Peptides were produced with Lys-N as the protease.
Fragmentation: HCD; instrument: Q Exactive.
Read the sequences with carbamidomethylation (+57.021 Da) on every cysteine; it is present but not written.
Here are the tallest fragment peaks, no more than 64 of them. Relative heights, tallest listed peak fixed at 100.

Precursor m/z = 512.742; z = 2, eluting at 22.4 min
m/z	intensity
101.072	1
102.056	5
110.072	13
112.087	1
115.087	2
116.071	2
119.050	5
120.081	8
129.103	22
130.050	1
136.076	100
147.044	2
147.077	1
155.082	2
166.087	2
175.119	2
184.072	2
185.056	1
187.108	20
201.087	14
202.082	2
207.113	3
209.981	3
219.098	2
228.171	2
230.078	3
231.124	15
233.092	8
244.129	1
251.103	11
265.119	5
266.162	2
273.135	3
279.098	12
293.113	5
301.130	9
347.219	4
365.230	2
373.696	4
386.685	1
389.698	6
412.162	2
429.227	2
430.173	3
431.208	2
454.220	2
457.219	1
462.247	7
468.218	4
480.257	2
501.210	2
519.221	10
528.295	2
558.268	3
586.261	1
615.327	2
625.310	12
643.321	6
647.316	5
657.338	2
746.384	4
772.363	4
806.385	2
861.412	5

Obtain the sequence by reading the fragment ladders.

The neutral mass calculated from the precursor m/z 512.742 and charge 2+ is 1023.469 Da.

For the y series, read from the C-terminus and start from water plus a proton (19.018):
y2 219.098: +200.080 = a gap that could be A + E
y4 519.221: +300.123 = a gap that could be H + Y, or N + W
y5 647.316: +128.095 = K
y6 746.384: +99.068 = V
y7 861.412: +115.028 = D
Delta mass, final y ion to intact peptide (MH+): 163.06 = Y

b ladder, read from the N-terminal end, beginning with a proton (1.007):
b2 279.098: +278.091 = a gap that could be D + Y, or F + M, or M + M(+15.99)
b? 643.321: +364.223 = an unresolved gap
b? 806.385: +163.064 = Y
Delta mass, final b ion to full peptide (MH+ minus water): 200.08 = a gap that could be A + E

b 643.321 plus y 519.221 differs from the neutral mass plus two protons by 137.06 = H

Result: YDVKHY<gap 200.080>, incomplete where a mass is shown.

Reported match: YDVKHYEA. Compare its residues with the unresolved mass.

EA accounts for the 200.080 gap (calc. 200.080).
Peptide mass: 1023.466 Da (calculated).

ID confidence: firm, 99%
Ions assigned:
E immonium	102.056
H immonium	110.072
Y immonium	136.076
y2-18	201.087
y2	219.098
int. VK	228.171
a2	251.103
int. YE-28	265.119
int. KH	266.162
int. HY-28	273.135
b2	279.098
int. YE	293.113
int. HY	301.130
int. VKH	365.230
y6^2	373.696
int. HYE-18	412.162
int. KHY	429.227
int. HYE	430.173
y7^2	431.208
b7^2	468.218
int. DVKH	480.257
y4-18	501.210
y4	519.221
int. VKHY	528.295
int. KHYE	558.268
a5	615.327
b5-18	625.310
b5	643.321
y5	647.316
y6	746.384
b6	806.385
y7	861.412